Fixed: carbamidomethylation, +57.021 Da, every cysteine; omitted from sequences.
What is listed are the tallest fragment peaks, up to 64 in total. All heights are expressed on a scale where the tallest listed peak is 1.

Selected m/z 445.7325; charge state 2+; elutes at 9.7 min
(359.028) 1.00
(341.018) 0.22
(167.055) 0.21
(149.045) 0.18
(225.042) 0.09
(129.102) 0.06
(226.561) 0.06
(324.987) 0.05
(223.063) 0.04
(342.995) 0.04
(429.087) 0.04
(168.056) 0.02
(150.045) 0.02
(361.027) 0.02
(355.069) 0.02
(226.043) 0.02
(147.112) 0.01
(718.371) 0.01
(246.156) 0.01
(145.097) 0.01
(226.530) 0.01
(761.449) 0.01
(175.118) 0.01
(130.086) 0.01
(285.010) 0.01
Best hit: ATDAQKEK
Est. probability: 0.90
Other contenders: n/a
Mods: none; Chemical formula: C36H63N11O15; Precursor error: -0.1 ppm; Intensity explained: 5%; Backbone bonds with an ion: 2 of 7; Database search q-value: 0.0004; Source protein: NAD-binding protein (FOMPIDRAFT_76267, S8FCE7); Order not fixed by the main ion series: A1-T2, D3-E7
Peak assignments:
| m/z | ion |
|---|---|
| 129.102 | y1-H2O |
| 130.086 | y1-NH3 |
| 145.097 | a2 |
| 147.112 | y1 |
| 718.371 | y6 |

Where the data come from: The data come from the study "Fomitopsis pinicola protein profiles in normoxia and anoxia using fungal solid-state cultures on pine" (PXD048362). Source species: Fomitopsis pinicola. The enzyme used for digestion was trypsin. What were the spectra measured on? Orbitrap Exploris 480.